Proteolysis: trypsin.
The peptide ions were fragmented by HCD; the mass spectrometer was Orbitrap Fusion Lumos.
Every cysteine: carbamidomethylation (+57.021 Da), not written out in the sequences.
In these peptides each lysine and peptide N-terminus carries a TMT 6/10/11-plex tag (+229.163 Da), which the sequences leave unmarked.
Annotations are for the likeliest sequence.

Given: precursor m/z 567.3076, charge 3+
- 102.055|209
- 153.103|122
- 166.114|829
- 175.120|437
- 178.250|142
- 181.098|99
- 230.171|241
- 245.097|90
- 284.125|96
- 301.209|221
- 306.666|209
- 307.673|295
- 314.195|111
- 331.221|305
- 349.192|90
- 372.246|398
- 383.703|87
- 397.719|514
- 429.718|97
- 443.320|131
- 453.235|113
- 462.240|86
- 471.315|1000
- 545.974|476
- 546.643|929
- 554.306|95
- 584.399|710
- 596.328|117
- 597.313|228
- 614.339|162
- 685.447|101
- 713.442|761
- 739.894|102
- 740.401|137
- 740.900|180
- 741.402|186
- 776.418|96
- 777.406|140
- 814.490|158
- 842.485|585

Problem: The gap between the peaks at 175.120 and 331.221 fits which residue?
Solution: The difference is 156.101, which corresponds to arginine (R), residue mass 156.101.

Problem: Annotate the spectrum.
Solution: 175.120 (y_1+); 331.221 (y_2+); 166.114 (y_2++); 614.339 (y_5+); 307.673 (y_5++); 429.718 (y_7++); 301.209 (b_1+); 372.246 (b_2+); 471.315 (b_3+); 584.399 (b_4+); 713.442 (b_5+); 842.485 (b_6+); 314.195 (y_2-NH3+); 596.328 (y_5-H2O+); 597.313 (y_5-NH3+); 397.719 (y_7-CH4SO++); 443.320 (a_3+); 685.447 (a_5+); 814.490 (a_6+); 545.974 (p-CH4SO+++); 245.097 (PM[Oxidation] internal); 284.125 (PAD internal); 102.055 (Imm-E); 230.171 (intact tag)

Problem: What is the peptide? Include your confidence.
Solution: AAVIEEPM[Oxidation]PADRR (prob. 99%)

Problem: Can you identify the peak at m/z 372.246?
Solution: The peak at m/z 372.246 is b_2+: the first 2 residues (AA), charge 1+.

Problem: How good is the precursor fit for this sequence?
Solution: Calculation gives m/z 567.3048, hence an error of +4.9 ppm.